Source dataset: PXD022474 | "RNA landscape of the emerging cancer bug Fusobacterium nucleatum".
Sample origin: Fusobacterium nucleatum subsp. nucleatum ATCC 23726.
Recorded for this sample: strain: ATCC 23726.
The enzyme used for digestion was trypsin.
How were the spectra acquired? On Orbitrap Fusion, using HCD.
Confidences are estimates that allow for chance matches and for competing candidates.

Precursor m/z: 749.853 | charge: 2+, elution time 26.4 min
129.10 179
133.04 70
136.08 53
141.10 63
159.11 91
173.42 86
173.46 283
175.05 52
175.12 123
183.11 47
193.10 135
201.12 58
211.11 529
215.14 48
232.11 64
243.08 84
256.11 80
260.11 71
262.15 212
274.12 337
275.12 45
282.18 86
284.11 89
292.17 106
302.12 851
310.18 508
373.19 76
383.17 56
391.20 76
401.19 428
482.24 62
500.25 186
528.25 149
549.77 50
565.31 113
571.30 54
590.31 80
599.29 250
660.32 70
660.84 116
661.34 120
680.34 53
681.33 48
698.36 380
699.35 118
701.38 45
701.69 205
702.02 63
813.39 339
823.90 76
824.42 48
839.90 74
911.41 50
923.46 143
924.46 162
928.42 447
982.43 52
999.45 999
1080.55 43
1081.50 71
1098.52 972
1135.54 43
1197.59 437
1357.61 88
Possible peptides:
* [+42.0106]-VC[+57.0215]VVADDVAHESR - high, 90%
Elemental formula: C61H99N19O23S | Theoretical neutral mass: 1497.6882 Da | Backbone bonds with an ion: 12 of 12 | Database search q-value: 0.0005 | Species: Fusobacterium nucleatum | Neutral mass: 1497.691 Da | Residues the ladder does not order: none
Labelled peaks: 133.04 (immonium C(cam)); 175.12 (y1); 232.11 (internal C[+57.0215]V-28); 260.11 (internal C[+57.0215]V); 262.15 (y2); 274.12 (a2); 284.11 (b2-18); 302.12 (b2); 373.19 (a3); 383.17 (b3-18); 391.20 (y3); 401.19 (b3); 482.24 (b4-18); 500.25 (b4); 528.25 (y4); 549.77 (y10(2+)); 571.30 (b5); 599.29 (y5); 680.34 (y6-18); 681.33 (y6-17); 698.36 (y6); 813.39 (y7); 928.42 (y8); 982.43 (y9-17); 999.45 (y9); 1081.50 (y10-17); 1098.52 (y10); 1197.59 (y11); 1357.61 (y12)